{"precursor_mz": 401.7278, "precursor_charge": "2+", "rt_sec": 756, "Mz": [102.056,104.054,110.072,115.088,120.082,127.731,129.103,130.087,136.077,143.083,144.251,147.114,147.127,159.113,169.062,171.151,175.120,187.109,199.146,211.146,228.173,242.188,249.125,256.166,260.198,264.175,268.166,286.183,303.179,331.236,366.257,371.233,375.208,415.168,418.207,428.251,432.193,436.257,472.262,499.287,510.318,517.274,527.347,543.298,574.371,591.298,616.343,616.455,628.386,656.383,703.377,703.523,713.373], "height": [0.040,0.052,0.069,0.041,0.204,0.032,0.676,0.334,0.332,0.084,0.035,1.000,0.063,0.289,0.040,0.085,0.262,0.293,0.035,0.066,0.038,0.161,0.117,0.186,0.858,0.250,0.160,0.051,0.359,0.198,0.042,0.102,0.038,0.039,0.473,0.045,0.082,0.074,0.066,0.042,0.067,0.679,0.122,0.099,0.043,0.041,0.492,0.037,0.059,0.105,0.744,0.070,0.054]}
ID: VSVVDAGR, high
Molecular formula: C33H59N11O12; Mass error: +8.2 ppm; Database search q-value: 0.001; Precursor neutral mass: 801.441 Da
Fragment assignments: 175.120 (y1), 303.179 (y3), 418.207 (y4), 517.274 (y5), 616.343 (y6), 703.377 (y7), 187.109 (b2), 268.166 (b3-H2O), 159.113 (a2)

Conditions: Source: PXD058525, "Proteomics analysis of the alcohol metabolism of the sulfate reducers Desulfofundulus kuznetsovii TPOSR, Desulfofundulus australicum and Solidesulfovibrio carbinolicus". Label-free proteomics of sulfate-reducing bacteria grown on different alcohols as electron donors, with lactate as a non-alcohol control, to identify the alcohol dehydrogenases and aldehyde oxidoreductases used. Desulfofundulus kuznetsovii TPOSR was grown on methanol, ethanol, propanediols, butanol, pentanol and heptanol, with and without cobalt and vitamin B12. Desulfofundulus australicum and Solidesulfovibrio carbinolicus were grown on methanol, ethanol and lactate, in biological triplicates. Conditions of this sample: material: cells; genotype: wild type; treatment: electron donor: methanol; dose: 20 mM; medium: sulfate basal medium with cobalt and vitamin B12; time: mid-exponential phase. Proteins were cut into peptides with trypsin. Data were collected with HCD fragmentation on Orbitrap Exploris 480.